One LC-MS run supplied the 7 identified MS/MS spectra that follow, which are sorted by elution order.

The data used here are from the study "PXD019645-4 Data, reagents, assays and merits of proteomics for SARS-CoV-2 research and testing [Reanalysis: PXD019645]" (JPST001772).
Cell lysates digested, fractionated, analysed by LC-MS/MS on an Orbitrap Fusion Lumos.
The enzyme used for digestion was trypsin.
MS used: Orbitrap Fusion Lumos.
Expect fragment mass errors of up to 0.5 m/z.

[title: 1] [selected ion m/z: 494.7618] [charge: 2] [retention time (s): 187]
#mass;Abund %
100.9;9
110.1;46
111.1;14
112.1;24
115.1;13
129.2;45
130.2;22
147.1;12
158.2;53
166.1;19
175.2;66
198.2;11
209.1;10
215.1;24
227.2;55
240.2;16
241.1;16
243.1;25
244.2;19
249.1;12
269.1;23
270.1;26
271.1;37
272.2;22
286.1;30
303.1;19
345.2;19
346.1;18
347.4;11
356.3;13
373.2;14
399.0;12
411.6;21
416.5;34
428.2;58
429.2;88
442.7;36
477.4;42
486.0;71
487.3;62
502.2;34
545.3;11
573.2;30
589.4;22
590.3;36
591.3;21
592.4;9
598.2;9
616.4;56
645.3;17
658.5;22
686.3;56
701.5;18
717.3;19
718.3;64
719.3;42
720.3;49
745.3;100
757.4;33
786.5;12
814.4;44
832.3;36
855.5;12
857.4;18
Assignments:
* 175.2 = y1 +R
* 303.1 = y3 +AG
* 416.5 = y4 +L
* 487.3 = y5 +A
* 616.4 = y6 +E
* 745.3 = y7 +E
* 373.2 = b3 +SRE
* 502.2 = b4 +E
* 573.2 = b5 +A
* 686.3 = b6 +L
* 757.4 = b7 +A
* 814.4 = b8 +G
* 215.1 = y2-NH3
* 227.2 = b2-NH3
* 356.3 = b3-NH3
* 345.2 = a3
* 486.0 = parent-H2O(2+)
Candidates:
- SREEALAGR 99%
Monoisotopic mass: 987.5098 Da
Bond coverage: 7 of 8
Order not fixed by the main ion series: S1-R2

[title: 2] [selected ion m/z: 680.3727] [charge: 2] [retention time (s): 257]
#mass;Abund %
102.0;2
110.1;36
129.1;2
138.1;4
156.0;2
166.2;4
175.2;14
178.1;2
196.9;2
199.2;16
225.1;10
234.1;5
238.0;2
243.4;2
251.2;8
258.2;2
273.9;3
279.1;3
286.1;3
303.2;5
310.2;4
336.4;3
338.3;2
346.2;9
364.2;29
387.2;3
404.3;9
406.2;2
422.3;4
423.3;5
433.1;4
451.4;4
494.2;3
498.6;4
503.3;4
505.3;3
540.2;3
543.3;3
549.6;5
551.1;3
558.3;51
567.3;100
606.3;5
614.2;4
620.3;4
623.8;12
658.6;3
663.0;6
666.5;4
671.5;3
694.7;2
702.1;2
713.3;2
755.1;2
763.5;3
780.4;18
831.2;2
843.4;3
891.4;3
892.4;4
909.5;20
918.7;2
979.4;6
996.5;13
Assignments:
* 175.2 = y1 +R
* 303.2 = y2 +K
* 404.3 = y3 +T
* 503.3 = y4 +V
* 666.5 = y5 +Y
* 780.4 = y6 +N
* 909.5 = y7 +E
* 996.5 = y8 +S
* 567.3 = y9(2+) +H
* 623.8 = y10(2+) +L
* 364.2 = b3 +LLH
* 286.1 = y2-NH3
* 387.2 = y3-NH3
* 763.5 = y6-NH3
* 891.4 = y7-H2O
* 892.4 = y7-NH3
* 979.4 = y8-NH3
* 558.3 = y9-H2O(2+)
* 346.2 = b3-H2O
* 433.1 = b4-H2O
* 199.2 = a2
* 423.3 = a4
* 110.1 = imm(H)
Candidates:
- LLHSENYVTKR 99%
Monoisotopic mass: 1358.7306 Da
Bond coverage: 10 of 10
Order not fixed by the main ion series: none

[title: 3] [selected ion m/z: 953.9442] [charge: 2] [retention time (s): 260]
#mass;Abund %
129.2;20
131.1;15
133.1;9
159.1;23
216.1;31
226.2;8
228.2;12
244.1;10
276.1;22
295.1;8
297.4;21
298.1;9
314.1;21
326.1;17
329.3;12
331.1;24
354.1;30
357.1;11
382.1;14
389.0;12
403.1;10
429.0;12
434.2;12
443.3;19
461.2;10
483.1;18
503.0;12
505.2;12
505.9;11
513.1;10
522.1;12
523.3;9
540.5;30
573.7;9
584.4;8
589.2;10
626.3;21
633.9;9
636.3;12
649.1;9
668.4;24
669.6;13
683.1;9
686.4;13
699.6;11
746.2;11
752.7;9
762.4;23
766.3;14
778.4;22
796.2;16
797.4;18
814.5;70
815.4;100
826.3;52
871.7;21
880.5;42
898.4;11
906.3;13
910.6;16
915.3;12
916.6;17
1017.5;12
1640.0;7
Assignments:
* 589.2 = y5
* 814.5 = y8 +PGA
* 915.3 = y9 +T
* 910.6 = y17(2+)
* 159.1 = b2 +SA
* 649.1 = b6
* 762.4 = b7 +I
* 129.2 = y1-H2O
* 314.1 = y3-H2O
* 443.3 = y4-H2O
* 797.4 = y8-NH3
* 898.4 = y9-NH3
* 228.2 = b3-H2O
* 357.1 = b4-NH3
* 131.1 = a2
* 461.2 = y4 or a5
Candidates:
- SASQDC(+57.02)IETTPGAQEGKK 99%
Monoisotopic mass: 1905.8738 Da
Bond coverage: 7 of 17
Order not fixed by the main ion series: S3-C6, E8-T9, P11-A13, Q14-K18

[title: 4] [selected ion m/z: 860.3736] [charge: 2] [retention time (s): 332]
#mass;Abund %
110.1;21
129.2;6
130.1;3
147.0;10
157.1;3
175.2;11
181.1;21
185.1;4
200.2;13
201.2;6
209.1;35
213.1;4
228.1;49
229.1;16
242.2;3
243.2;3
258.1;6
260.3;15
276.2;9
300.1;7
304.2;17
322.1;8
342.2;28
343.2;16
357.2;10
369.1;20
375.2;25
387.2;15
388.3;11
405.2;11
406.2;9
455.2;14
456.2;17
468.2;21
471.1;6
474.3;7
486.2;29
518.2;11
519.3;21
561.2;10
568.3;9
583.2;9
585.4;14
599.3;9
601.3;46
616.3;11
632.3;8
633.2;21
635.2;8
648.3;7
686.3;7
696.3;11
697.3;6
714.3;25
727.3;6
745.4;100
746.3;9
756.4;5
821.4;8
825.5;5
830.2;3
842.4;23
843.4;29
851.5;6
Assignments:
* 175.2 = y1 +R
* 375.2 = y3 +AE
* 635.2 = y5 +ME
* 821.4 = y7 +GE
* 756.4 = y13(2+)
* 209.1 = b2 +HA
* 322.1 = b3 +I
* 157.1 = y1-H2O
* 357.2 = y3-H2O
* 486.2 = y4-H2O
* 181.1 = a2
* 304.2 = y2 or b3-H2O
* 851.5 = parent-H2O(2+)
Candidates:
- HAIGNNEYGEMEAER 99%
Monoisotopic mass: 1718.7318 Da
Bond coverage: 6 of 14
Order not fixed by the main ion series: H1-A2, G4-Y8, G9-E10, M11-E12, A13-E14

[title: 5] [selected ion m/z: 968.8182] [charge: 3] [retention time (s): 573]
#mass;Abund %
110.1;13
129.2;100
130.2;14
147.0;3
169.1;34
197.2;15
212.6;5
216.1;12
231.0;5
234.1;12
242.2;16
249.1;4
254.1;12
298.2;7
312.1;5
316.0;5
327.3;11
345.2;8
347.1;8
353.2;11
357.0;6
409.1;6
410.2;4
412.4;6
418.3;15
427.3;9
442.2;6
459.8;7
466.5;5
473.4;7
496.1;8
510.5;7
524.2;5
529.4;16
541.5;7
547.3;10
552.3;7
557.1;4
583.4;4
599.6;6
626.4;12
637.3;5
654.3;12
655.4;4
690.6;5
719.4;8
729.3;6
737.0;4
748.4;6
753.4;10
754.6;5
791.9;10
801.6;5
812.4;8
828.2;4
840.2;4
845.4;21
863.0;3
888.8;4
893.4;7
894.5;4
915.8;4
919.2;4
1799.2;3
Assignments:
* 147.0 = y1 +K
* 234.1 = y2 +S
* 347.1 = y3 +L
* 418.3 = y4 +A
* 547.3 = y5 +E
* 719.4 = y7 +GD
* 893.4 = y9 +SS
* 812.4 = y15(2+)
* 242.2 = b2 +IK
* 863.0 = b16(2+)
* 129.2 = y1-H2O
* 216.1 = y2-H2O
* 529.4 = y5-H2O
* 110.1 = imm(H)
* 894.5 = y9 M+1
Candidates:
- IKPVTENLVLSSHTGFC(+57.02)QSSGDEALSK 90%
Monoisotopic mass: 2903.4335 Da
Bond coverage: 10 of 26
Order not fixed by the main ion series: I1-K2, P3-S12, H13-F16, C17-Q18, G21-D22

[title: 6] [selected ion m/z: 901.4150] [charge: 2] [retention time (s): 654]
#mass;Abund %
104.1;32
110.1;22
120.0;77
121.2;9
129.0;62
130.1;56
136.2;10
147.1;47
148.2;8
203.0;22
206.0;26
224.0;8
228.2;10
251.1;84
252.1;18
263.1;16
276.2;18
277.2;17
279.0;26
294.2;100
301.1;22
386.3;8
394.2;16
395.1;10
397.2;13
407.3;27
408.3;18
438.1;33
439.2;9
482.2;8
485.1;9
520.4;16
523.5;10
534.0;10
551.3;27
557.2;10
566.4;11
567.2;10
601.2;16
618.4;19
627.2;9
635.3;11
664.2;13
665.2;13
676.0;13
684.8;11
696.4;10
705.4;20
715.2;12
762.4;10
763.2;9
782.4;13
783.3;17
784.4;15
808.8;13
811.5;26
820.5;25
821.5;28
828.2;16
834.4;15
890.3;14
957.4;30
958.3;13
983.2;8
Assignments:
* 147.1 = y1 +K
* 294.2 = y2 +F
* 407.3 = y3 +L
* 520.4 = y4 +L
* 635.3 = y5 +D
* 820.5 = y7 +GQ
* 957.4 = y8 +H
* 762.4 = y13(2+)
* 279.0 = b2 +MF
* 394.2 = b3 +D
* 129.0 = y1-H2O
* 276.2 = y2-H2O
* 664.2 = b6-H2O
* 251.1 = a2
* 110.1 = imm(H)
* 120.0 = imm(F)
* 136.2 = imm(Y)
* 958.3 = y8 M+1
Candidates:
- MFDSSNYHGQDLLFK 99%
Monoisotopic mass: 1800.8141 Da
Bond coverage: 9 of 14
Order not fixed by the main ion series: M1-F2, S4-Y7, G9-Q10

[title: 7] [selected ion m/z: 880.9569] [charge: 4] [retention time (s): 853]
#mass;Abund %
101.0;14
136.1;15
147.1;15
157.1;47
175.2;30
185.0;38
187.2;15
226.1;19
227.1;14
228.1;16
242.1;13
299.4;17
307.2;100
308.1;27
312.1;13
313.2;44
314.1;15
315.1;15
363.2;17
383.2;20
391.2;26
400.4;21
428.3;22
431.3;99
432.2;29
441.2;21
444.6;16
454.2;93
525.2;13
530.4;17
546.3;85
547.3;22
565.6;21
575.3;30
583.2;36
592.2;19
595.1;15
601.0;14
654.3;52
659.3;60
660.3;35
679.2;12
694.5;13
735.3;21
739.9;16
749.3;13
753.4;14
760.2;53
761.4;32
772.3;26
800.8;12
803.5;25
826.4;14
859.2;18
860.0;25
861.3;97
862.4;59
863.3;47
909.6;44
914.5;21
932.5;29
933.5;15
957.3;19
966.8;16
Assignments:
* 175.2 = y1 +R
* 431.3 = y4 +AQG
* 546.3 = y5 +D
* 659.3 = y6 +L
* 760.2 = y7 +T
* 861.3 = y8 +T
* 932.5 = y9 +A
* 185.0 = b2 +AL
* 313.2 = b3 +Q
* 859.2 = b15(2+)
* 909.6 = b16(2+) +T
* 914.5 = y9-H2O
* 157.1 = a2 or y1-H2O
* 432.2 = y4 M+1
* 547.3 = y5 M+1
* 761.4 = y7 M+1
* 862.4 = y8 M+1
* 933.5 = y9 M+1
Candidates:
- ALQISEEIQGERHPQTIVLMSDLATTLDAQGR 90%
Monoisotopic mass: 3519.7991 Da
Bond coverage: 11 of 31
Order not fixed by the main ion series: A1-L2, I4-Q15, I17-L23, A29-G31